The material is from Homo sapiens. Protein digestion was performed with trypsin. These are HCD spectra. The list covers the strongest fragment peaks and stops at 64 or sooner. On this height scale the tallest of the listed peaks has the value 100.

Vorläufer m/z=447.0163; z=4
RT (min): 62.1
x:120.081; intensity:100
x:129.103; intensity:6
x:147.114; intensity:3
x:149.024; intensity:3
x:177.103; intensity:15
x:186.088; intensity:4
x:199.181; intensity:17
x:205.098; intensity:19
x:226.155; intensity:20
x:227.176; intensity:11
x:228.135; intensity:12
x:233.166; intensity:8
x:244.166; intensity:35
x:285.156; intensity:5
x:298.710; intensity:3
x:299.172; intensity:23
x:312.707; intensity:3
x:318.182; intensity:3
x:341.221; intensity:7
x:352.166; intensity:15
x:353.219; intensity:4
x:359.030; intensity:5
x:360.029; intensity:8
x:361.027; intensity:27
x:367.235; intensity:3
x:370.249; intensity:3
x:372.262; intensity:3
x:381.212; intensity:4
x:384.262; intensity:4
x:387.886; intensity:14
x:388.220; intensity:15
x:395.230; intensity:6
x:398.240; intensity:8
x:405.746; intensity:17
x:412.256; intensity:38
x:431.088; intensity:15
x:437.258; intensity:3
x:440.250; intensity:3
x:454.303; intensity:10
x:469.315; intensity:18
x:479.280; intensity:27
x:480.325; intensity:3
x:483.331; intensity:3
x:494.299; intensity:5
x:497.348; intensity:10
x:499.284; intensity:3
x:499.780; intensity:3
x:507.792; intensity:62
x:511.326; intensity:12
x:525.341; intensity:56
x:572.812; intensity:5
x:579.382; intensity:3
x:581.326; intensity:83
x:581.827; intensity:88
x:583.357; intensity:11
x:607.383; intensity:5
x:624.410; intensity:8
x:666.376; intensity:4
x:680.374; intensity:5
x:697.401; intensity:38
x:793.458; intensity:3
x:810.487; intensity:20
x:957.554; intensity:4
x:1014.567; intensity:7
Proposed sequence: IILNAVFGFINNPKPK
Estimated confidence: 99%
Alternative assignments: n/a
Mods: none
Chemical formula: C86H137N21O20
Error: +0.7 ppm
Cleavages seen: 13 of 15
From protein: Torsin-1A (TOR1A, O14656)
Protein positions: 78-93
Taxon: Homo sapiens
Precursor neutral mass: 1784.036 Da
Order not shown by the fragments: L3-N4
Peak identities: y(1) 147.11; y(2) 244.17; y(3) 372.26; y(4) 469.32; y(5) 583.36; y(6) 697.40; y(7) 810.49; y(7)^2 405.75; y(8) 957.55; y(8)^2 479.28; y(9) 1014.57; y(9)^2 507.79; y(10)^2 581.33; y(10)^3 387.89; y(12)^2 666.38; b(2) 227.18; b(4) 454.30; b(5) 525.34; b(6) 624.41; y(1)-H2O 129.10; y(2)-H2O 226.16; y(6)-NH3 680.37; y(7)-NH3 793.46; y(10)-NH3^2 572.81; b(6)-NH3 607.38; a(2) 199.18; a(5) 497.35; int FG-CO 177.10; int NA 186.09; int FG 205.10; int LN 228.14; int NAV 285.16; int LNA 299.17; int AVF 318.18; int ILN 341.22; int FGF 352.17; int LNAV 398.24; int ILNA 412.26; imm. F 120.08; y(10)^3 iso1 388.22; y(10)^2 iso1 581.83